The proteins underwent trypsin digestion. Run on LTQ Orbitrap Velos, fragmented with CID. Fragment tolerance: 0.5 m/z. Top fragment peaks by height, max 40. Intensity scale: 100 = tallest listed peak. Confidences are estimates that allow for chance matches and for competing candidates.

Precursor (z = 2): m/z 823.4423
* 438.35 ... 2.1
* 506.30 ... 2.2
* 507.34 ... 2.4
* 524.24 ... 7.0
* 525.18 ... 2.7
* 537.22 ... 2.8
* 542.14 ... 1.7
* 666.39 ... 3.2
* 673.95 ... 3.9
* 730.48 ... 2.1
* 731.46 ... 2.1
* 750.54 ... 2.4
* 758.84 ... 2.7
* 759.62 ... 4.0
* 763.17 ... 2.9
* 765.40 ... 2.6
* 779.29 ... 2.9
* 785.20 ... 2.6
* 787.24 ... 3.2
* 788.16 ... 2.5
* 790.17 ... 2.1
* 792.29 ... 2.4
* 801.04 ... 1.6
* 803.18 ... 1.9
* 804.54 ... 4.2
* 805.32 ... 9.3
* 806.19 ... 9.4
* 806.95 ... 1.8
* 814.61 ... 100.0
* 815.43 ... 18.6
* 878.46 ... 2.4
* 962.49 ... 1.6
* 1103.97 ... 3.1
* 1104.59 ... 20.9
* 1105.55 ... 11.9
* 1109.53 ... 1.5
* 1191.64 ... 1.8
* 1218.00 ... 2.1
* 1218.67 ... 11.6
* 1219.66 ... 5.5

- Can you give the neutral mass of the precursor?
  Mass (neutral) 1644.870 Da, computed as (m/z − 1.00728) × 2.

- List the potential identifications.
  EGLKNPEIVEVYQK (99%)

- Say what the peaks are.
  y3 at 438.35 | y4 at 537.22 | y5 at 666.39 | y6 at 765.40 | y7 at 878.46 | y9 at 1104.59 | y10 at 1218.67 | y11 2+ at 673.95 | y12 2+ at 730.48 | y13 2+ at 758.84 | b10 at 1109.53 | b5-H2O at 524.24 | b9-H2O at 962.49 | b11-NH3 at 1191.64 | precursor-H2O 2+ at 814.61 | y9 isotope at 1105.55 | y10 isotope at 1219.66

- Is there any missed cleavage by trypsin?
  It contains 1, located after K4.

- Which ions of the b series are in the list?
  b10.

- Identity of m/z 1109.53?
  mz=1109.53; ion=b10; description=the first 10 residues (EGLKNPEIVE), charge 1+